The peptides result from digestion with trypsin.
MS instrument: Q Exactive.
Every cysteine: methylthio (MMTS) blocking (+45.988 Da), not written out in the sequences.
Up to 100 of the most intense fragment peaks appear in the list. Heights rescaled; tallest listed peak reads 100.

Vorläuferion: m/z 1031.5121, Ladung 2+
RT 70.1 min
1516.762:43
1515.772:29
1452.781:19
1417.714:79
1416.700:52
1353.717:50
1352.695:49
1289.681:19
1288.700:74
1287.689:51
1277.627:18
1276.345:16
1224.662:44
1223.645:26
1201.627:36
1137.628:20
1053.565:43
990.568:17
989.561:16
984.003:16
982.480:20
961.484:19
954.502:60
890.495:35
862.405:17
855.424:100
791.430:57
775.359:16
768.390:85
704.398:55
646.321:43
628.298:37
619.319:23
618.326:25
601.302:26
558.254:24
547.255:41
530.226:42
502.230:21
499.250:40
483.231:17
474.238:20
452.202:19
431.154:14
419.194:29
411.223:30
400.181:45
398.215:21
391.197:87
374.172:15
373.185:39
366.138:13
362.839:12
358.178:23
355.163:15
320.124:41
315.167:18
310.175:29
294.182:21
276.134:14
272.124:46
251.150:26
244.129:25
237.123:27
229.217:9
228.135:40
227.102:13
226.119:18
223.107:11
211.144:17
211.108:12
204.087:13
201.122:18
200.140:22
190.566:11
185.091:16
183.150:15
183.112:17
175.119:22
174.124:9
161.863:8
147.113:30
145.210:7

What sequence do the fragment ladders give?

The precursor m/z of 1031.5121 at charge 2+ translates to a neutral mass of 2061.010 Da.

y ions, from the C-terminus, starting at water plus a proton (19.018):
y1 147.113: +128.095 = K
y2 310.175: +163.062 = Y
y3 411.223: +101.048 = T
y4 558.254: +147.031 = M(+15.99)
y6 768.390: +210.136 = a gap consistent with L/I + P
y7 855.424: +87.034 = S
y8 954.502: +99.078 = V
y9 1053.565: +99.063 = V
y? 1416.700: +363.135 = residues left unassigned
y? 1515.772: +99.072 = V
Remaining mass between the last y ion and MH+: 546.24 = residues left unassigned

In the b series, reading runs from the N-terminus and begins at a proton (1.007):
b? 320.124: +319.117 = residues left unassigned
b? 419.194: +99.070 = V
b? 547.255: +128.061 = Q
b? 646.321: +99.066 = V
b? 775.359: +129.038 = E
b? 862.405: +87.046 = S

Between the cleavages of b 862.405 and y 1053.565, by the precursor mass: 147.05 = F

From these steps alone: <319.117>VQVESFVVS<210.136>M(+15.99)TYK.

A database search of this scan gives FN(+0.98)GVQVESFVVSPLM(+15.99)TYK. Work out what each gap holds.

FN(+0.98)G weighs 319.117, for the gap of 319.117.
PL weighs 210.137, for the gap of 210.136.
Total: 2061.013 Da calculated, 2061.010 Da from the precursor.

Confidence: 0.95
Annotated peaks: 147.113 y1, 272.124 internal N(+0.98)GV, 310.175 y2, 320.124 b3, 358.178 internal PLM(+15.99), 391.197 a4, 400.181 internal N(+0.98)GVQ, 411.223 y3, 419.194 b4, 530.226 b5-NH3, 547.255 b5, 558.254 y4, 618.326 a6, 628.298 b6-H2O, 646.321 b6, 704.398 y6-CH4SO, 768.390 y6, 775.359 b7, 791.430 y7-CH4SO, 855.424 y7, 862.405 b8, 890.495 y8-CH4SO, 954.502 y8, 989.561 y9-CH4SO, 990.568 y9-CH4SO+i, 1053.565 y9, 1277.627 b12-NH3, 1287.689 y11, 1288.700 y11+i, 1416.700 y12, 1417.714 y12+i, 1515.772 y13